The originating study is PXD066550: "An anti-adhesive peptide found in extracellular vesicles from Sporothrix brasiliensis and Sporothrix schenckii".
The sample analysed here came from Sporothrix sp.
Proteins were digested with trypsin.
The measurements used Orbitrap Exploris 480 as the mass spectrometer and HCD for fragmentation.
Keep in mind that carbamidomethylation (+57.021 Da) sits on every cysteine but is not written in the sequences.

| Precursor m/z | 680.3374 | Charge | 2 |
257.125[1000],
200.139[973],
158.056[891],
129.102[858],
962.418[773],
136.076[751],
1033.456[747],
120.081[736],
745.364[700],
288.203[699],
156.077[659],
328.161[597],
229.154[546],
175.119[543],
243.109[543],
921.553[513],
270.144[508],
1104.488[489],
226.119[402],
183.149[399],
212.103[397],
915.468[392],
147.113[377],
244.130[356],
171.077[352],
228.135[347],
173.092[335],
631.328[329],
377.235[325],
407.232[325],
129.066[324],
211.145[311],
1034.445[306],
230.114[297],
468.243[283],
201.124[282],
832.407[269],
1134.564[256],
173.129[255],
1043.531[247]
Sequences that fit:
1. GASTGAGLGNAFLSH	strong, 85%
Mods: none | Formula: C58H90N18O20 | Theoretical neutral mass: 1358.6579 Da | Mass error: +1.7 ppm | Intensity explained: 18% | Bonds covered: 6 of 14 | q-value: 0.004 | Neutral mass: 1358.660 Da | Termini: one end was not made by the enzyme | Order not fixed by the main ion series: G1-A2, S3-T4, G5-A6, G7-L8, G9-L13
Explained peaks: 156.08 (y1); 243.11 (y2); 745.36 (y7); 915.47 (y9); 1043.53 (y11); 129.07 (b2); 120.08 (imm(F))